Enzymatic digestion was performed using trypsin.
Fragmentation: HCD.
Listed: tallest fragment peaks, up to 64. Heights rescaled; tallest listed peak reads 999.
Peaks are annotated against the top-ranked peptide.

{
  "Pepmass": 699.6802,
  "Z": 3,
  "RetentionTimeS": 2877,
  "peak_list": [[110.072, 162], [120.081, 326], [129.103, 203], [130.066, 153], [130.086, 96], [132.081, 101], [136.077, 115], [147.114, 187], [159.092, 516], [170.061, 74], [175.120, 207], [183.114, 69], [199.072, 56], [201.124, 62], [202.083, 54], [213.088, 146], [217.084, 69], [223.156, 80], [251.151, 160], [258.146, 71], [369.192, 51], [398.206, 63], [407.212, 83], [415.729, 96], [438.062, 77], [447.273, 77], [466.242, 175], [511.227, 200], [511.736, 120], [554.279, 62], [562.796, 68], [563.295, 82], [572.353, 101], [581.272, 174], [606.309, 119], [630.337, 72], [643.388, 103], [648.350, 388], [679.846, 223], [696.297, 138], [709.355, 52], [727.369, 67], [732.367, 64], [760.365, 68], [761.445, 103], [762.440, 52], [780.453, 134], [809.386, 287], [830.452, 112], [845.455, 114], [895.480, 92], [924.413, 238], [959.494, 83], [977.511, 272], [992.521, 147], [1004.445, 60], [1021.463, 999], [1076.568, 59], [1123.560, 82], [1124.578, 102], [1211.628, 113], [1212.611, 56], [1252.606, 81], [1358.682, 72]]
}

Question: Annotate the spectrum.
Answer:
175.120: y1 +R
466.242: y3 +QY
581.272: y4 +D
696.297: y5 +D
809.386: y6 +L
924.413: y7 +D
1021.463: y8 +P
251.151: b2 +HL
447.273: b4 +PV
648.350: b6 +SN
977.511: b9 +ISE
1076.568: b10 +V
1004.445: y8-NH3
630.337: b6-H2O
830.452: b8-H2O
415.729: b8-H2O(2+)
959.494: b9-H2O
223.156: a2
183.114: internal-IS-H2O
199.072: internal-SE-H2O
201.124: internal-IS
202.083: internal-SN
213.088: internal-PD
217.084: internal-SE
398.206: internal-PVSN
110.072: imm(H)
136.077: imm(Y)

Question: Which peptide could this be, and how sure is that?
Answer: {"HLPVSNISEVPDLDDQYR": "99%"}
Probable co-eluting peptide: RPDYISIFMEK [z=2] - y1 147.114, b3 369.192, b6 732.367, b7 845.455, b8 992.521, b9 1123.560, b10 1252.606